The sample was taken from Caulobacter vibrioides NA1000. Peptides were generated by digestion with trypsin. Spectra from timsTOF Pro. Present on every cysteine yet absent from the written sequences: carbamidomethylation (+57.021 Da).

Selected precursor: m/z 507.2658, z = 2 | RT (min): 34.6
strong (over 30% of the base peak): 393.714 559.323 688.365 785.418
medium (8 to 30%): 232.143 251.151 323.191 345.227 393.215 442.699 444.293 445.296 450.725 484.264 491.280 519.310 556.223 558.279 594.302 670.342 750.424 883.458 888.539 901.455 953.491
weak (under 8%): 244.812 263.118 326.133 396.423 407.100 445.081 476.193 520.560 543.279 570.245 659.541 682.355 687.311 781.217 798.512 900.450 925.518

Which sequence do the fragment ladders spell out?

The precursor m/z of 507.2658 at charge 2+ translates to a neutral mass of 1012.517 Da.

Take water plus a proton (19.018) as the start and read the y series from the C-terminus:
y2 232.143: +213.125 = a gap consistent with G + R, or N + V
y3 345.227: +113.084 = L/I
y4 444.293: +99.066 = V
y5 559.323: +115.030 = D
y6 688.365: +129.042 = E
y7 785.418: +97.053 = P
y8 900.450: +115.032 = D
From the last y ion up to MH+: 113.07 = L/I

The steps fix LDPEDVL{213.125}, where a mass stands for residues that they leave open. Any L could be I.

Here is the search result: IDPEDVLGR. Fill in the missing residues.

213.125 = GR (calculated 213.123)
Its calculated mass is 1012.519 Da, and the precursor gives 1012.517.

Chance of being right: 99%
Ions assigned: y7 (785.418), y6 (688.365), y5 (559.323), y3 (345.227), y7²⁺ (393.215), y8²⁺ (450.725), y4 (444.293), y2 (232.143), b5 (570.245), y8 (900.450)